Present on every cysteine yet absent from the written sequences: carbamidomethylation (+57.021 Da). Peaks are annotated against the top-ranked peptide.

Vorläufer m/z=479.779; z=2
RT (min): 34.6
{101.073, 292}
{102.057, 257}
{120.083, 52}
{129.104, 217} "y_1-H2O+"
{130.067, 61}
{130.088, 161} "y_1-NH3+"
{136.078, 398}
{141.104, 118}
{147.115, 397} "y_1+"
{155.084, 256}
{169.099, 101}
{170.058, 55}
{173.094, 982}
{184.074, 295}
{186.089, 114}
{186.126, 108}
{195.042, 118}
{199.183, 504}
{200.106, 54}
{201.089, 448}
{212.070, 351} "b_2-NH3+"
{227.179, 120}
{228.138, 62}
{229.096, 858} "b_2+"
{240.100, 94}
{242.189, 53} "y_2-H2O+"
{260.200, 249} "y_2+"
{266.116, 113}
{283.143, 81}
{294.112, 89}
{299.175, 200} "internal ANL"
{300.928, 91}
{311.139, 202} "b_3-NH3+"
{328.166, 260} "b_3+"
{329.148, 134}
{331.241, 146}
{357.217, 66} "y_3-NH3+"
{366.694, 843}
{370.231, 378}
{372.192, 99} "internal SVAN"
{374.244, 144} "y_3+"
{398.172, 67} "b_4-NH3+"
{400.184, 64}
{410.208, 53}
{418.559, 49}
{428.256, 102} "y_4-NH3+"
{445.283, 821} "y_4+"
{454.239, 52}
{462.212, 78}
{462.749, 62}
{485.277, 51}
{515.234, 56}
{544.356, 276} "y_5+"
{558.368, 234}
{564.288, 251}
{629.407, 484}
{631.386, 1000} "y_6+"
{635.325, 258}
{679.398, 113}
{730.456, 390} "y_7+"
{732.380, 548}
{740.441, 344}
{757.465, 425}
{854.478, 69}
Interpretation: NNVSVANLK
Assignment confidence: fairly high, 90%
PTMs: none
Elemental formula: C40H71N13O14
Monoisotopic mass: 957.5243 Da
Explained intensity: 38%
Cleavages seen: 7 of 8
Observed mass: 957.543 Da

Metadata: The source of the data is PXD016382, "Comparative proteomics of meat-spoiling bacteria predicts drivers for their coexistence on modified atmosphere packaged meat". Sample details: material: bacterial cells; medium: meat simulation medium; time: exponential growth phase. Digested with trypsin. Mass spectrometer Q Exactive HF-X, fragmentation HCD.